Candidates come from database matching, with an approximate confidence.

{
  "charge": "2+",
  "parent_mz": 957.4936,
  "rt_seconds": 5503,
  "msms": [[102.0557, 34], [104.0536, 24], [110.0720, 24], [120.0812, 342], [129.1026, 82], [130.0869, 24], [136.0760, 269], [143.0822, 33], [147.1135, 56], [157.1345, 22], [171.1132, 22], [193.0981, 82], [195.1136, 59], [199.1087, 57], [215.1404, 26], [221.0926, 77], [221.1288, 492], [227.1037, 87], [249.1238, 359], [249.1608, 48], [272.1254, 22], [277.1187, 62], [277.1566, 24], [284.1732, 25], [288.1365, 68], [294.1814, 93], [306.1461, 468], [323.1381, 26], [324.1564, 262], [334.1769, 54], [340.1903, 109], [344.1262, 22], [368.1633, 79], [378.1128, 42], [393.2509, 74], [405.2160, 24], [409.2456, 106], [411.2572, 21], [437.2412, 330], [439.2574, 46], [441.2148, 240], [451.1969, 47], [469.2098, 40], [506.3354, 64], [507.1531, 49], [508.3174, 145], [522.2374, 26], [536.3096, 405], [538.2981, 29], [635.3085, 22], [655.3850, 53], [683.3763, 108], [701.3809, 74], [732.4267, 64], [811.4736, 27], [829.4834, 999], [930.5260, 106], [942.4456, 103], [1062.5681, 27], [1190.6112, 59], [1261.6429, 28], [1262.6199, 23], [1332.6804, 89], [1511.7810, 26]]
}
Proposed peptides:
1. TFGYIAAEMTPPELVFK [very high, 99%]
Mods: none; Precursor error: +4.3 ppm; Explained intensity: 86%; Bonds covered: 13 of 16; Stretches of unproven order: T1-F2, E8-M9, P12-E13
Annotation:
102.0557: Imm-E
104.0536: Imm-M
120.0812: Imm-F
129.1026: y(1)-H2O
130.0869: y(1)-NH3
136.0760: Imm-Y
143.0822: int AA
147.1135: y(1)
171.1132: int TP-CO
193.0981: int GY-CO
195.1136: int PP
199.1087: int TP
221.0926: int GY
221.1288: a(2)
227.1037: int PE
249.1238: b(2)
272.1254: int AAE
277.1566: y(2)-NH3
288.1365: b(3)-H2O
294.1814: y(2)
306.1461: b(3)
324.1564: int PPE
334.1769: int GYI
340.1903: int PEL
368.1633: int FGY
393.2509: y(3)
405.2160: int GYIA
437.2412: int PPEL
439.2574: int PELV
441.2148: a(4)
451.1969: b(4)-H2O
469.2098: b(4)
506.3354: y(4)
536.3096: int PPELV
683.3763: int PPELVF
732.4267: y(6)
811.4736: y(7)-H2O
829.4834: y(7)
930.5260: y(8)
1190.6112: y(10)
1261.6429: y(11)
1332.6804: y(12)

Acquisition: Recorded for this sample: organism: Treponema sp. T19; material: cell pellet. Protease: trypsin. The spectra were recorded on Q Exactive.